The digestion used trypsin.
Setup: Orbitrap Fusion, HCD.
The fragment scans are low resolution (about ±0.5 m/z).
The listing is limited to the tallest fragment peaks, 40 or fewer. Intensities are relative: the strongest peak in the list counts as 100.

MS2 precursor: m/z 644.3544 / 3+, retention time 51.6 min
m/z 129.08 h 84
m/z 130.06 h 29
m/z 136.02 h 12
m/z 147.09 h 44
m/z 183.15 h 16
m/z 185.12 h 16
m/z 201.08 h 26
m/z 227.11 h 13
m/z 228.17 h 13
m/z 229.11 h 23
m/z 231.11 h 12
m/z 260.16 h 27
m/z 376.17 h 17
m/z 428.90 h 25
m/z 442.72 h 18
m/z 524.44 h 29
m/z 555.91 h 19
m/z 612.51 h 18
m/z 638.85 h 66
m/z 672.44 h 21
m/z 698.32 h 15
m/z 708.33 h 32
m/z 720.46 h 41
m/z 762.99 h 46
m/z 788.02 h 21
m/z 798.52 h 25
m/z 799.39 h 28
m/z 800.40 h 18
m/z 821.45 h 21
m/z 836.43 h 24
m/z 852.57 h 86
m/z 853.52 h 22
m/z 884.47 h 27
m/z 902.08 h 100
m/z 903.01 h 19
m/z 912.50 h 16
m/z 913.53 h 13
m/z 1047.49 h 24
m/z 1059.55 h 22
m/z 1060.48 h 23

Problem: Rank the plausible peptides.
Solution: KVEERELPELTAEFIK - near certain

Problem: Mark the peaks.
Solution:
- y15++, 902.08
- y14++, 852.57
- y1-H2O+, 129.08
- b13++, 762.99
- y1+, 147.09
- y6+, 708.33
- y9++, 524.44
- b7+, 884.47
- y2+, 260.16
- y9+, 1047.49
- b14++, 836.43
- y13++, 788.02
- y7+, 821.45
- b9++, 555.91
- b7++, 442.72
- b10++, 612.51
- b12++, 698.32